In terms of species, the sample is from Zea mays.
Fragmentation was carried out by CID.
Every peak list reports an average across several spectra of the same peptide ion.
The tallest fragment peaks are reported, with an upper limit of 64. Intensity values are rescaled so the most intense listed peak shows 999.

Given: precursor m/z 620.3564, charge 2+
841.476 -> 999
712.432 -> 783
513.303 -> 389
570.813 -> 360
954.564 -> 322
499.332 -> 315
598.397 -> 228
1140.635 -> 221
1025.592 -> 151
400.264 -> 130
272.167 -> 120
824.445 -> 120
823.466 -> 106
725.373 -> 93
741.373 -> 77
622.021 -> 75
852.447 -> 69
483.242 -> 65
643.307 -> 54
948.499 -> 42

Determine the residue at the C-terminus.
The residue is arginine (R).

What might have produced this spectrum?
VN[Deamidated]ALENVVKPR (confidence 0.99)

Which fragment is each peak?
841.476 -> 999 [y7]
712.432 -> 783 [y6]
513.303 -> 389 [y9^2+]
570.813 -> 360 [y10^2+]
954.564 -> 322 [y8]
499.332 -> 315 [y4]
598.397 -> 228 [y5]
1140.635 -> 221 [y10]
1025.592 -> 151 [y9]
400.264 -> 130 [y3]
272.167 -> 120 [y2]
824.445 -> 120 [y7-17]
823.466 -> 106 [y7-18]
725.373 -> 93 [?]
741.373 -> 77 [b7]
622.021 -> 75 [?]
852.447 -> 69 [?]
483.242 -> 65 [?]
643.307 -> 54 [?]
948.499 -> 42 [?]